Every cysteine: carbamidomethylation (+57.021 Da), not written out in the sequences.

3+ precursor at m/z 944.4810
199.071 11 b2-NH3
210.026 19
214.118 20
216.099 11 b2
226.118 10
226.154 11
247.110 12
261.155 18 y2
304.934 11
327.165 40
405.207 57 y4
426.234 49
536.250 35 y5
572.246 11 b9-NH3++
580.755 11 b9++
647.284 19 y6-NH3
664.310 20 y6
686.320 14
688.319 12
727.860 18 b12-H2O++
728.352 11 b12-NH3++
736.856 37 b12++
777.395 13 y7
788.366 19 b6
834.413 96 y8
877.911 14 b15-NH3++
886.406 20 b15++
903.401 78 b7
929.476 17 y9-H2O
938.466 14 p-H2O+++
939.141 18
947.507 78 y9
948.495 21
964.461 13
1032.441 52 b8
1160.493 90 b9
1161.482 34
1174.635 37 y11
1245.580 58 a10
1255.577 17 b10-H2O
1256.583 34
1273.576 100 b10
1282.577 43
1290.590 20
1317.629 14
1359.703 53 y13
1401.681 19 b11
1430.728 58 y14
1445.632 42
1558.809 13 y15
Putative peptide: QSREWTDEQLKAGQNIIGLQMGSNK
Assignment confidence: 90%
Elemental formula: C119H195N37O41S
Mass error: +6.3 ppm
Intensity explained: 72%
Bond coverage: 17 of 24
Protein: Transgelin (DPMN_050046, A0A9D4CG07)
Residues: 151-175
Neutral mass: 2830.421 Da
Residues the ladder does not order: Q1-S2, R3-T6, G13-Q14, G22-S23, N24-K25

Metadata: Source species: Dreissena polymorpha. Enzyme: trypsin. Spectrometer: Q Exactive HF.